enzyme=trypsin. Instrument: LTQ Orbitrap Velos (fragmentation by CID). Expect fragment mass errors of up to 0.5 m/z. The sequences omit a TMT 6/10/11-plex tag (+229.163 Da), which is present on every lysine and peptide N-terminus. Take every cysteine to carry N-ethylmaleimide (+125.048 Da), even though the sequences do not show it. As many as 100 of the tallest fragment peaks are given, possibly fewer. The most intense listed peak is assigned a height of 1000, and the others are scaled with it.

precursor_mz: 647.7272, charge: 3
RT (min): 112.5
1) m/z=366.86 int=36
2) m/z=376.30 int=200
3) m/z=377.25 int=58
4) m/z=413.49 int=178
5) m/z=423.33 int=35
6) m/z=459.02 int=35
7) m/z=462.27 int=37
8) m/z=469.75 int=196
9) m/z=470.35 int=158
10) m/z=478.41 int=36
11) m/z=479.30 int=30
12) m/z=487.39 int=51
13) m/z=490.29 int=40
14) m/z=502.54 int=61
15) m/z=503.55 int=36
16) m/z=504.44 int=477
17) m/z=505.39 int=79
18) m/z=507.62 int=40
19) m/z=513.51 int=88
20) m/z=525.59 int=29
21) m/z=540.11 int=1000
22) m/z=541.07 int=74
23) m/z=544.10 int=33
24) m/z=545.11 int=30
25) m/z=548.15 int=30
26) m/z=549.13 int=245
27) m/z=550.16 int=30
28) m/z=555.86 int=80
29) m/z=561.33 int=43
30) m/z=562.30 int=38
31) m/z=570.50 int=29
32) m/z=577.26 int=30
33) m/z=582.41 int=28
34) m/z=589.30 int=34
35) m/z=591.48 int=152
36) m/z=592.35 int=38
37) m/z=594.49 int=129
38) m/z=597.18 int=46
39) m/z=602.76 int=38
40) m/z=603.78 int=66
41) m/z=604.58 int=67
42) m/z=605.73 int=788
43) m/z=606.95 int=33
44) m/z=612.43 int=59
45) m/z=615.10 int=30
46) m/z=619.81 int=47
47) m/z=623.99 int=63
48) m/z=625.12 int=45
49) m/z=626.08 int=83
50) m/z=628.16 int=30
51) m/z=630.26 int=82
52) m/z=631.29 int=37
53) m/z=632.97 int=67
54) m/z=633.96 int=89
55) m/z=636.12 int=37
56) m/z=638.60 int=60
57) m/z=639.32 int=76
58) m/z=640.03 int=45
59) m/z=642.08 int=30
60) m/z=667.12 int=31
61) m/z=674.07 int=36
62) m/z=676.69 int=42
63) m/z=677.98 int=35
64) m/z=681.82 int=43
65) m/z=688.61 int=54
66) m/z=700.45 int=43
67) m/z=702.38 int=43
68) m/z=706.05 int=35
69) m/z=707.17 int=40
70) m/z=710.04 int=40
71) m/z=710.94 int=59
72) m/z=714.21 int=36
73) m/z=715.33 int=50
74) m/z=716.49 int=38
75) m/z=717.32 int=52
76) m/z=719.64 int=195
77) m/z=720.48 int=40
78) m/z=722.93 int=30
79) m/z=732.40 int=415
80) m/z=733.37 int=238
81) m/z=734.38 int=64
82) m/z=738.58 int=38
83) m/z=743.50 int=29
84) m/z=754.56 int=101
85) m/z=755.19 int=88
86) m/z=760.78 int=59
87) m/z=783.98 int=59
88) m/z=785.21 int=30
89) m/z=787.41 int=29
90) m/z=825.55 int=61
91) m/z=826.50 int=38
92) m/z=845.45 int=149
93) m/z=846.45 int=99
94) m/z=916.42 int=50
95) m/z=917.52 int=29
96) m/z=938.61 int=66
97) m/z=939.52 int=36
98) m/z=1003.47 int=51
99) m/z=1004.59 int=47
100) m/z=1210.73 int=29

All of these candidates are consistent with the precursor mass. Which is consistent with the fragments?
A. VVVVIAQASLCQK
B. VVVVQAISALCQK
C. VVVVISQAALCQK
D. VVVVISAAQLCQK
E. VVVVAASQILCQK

(B)

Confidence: 99%
Fragment matches:
y1+	376.30
y1+ iso1	377.25
b6++	413.49
b7++	469.75
y2+	504.44
y2+ iso1	505.39
b8++	513.51
b9-H2O++	540.11
b9++	549.13
y8++	594.49
b10++	605.73
b11++	719.64
y3+	732.40
y3+ iso1	733.37
b5+	754.56
b6+	825.55
b6+ iso1	826.50
y4+	845.45
y4+ iso1	846.45
b7+	938.61
b7+ iso1	939.52
y6+	1003.47